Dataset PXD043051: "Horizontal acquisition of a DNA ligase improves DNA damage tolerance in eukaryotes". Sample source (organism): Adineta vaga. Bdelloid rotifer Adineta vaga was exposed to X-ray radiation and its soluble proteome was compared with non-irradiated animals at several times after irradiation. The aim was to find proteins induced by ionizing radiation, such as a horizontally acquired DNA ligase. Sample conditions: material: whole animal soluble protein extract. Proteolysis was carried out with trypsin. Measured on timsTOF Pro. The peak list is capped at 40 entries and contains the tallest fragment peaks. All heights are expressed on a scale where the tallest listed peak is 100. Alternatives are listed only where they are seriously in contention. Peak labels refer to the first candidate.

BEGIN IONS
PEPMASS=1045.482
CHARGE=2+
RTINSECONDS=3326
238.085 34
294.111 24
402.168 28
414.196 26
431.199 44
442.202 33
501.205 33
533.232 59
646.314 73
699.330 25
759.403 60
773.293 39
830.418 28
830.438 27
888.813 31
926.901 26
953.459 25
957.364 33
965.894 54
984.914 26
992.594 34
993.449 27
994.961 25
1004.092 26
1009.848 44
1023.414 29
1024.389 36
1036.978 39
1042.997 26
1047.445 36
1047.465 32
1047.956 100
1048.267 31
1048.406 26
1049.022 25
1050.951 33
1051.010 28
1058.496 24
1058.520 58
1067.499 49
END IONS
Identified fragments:
y5 646.314
y6 759.403
y4 533.232
parent-NH3++ 1036.978
b4 442.202
y3-NH3 402.168
y7 830.438
Matches:
1. NAQQTSNDSWQAIINEDR (90%)
Modifications: none
Bonds covered: 5 of 17
Residues the ladder does not order: N1-Q4, T5-Q11, N15-R18